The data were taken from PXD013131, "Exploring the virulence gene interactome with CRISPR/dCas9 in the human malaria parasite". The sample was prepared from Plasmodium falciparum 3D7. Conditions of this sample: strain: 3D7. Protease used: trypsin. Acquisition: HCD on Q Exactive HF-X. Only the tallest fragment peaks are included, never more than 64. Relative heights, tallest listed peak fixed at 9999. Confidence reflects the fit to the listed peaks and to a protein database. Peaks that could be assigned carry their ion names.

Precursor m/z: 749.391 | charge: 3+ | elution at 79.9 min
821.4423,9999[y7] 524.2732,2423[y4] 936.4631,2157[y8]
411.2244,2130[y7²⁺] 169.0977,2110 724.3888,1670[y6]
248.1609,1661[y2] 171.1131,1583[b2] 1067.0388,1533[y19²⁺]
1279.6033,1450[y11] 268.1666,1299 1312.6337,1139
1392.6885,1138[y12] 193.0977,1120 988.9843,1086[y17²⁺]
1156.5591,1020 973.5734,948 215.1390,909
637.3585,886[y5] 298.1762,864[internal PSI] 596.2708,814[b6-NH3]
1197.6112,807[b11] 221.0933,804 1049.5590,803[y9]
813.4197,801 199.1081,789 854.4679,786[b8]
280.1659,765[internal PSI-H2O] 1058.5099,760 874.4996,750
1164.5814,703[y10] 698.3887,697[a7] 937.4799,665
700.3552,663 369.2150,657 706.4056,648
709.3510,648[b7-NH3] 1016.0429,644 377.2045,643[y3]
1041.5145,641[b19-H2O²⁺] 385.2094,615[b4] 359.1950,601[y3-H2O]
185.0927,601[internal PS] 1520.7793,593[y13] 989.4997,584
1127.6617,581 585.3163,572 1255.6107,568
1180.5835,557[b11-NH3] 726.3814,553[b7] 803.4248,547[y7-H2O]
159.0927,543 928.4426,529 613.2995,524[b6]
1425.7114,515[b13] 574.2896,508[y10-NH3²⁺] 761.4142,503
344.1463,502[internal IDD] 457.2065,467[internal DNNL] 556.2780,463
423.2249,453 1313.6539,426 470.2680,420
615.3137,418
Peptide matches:
1. LGVDNNLKIDDLDPSIFETK	99%
Modified residues: none; Theoretical neutral mass: 2245.1478 Da; Explained intensity: 66%; Cleavages seen: 17 of 19; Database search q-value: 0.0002; Species: Plasmodium falciparum; Residues the ladder does not order: T19-K20